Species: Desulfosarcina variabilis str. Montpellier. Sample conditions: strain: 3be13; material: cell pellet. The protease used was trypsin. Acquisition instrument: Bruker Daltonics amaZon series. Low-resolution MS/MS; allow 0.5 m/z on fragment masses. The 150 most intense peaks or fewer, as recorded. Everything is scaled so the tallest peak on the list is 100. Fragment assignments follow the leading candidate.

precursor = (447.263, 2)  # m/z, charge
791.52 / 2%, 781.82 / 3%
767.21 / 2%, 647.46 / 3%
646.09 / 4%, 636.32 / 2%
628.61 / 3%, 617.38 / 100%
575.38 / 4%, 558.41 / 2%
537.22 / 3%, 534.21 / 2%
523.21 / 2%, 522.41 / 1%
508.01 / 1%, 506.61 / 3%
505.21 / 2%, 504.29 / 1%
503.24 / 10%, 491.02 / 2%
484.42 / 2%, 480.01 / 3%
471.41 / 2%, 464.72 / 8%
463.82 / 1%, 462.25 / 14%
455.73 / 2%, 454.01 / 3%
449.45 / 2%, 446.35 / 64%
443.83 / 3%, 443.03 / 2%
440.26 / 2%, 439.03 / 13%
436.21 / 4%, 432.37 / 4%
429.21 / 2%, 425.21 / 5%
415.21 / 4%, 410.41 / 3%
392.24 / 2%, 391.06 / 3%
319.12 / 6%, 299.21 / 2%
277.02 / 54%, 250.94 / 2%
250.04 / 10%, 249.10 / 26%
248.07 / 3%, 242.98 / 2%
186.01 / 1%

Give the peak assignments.
248.07: y2 | 319.12: y3 | 503.24: y5 | 617.38: y6 | 277.02: b2 | 391.06: b3 | 462.25: b4 | 575.38: b5 | 415.21: y4-NH3 | 249.10: a2 | 439.03: precursor-NH3 2+ | 504.29: y5 13C

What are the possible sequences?
LYNALATK [98%]

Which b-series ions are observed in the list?
b2, b3, b4 and b5.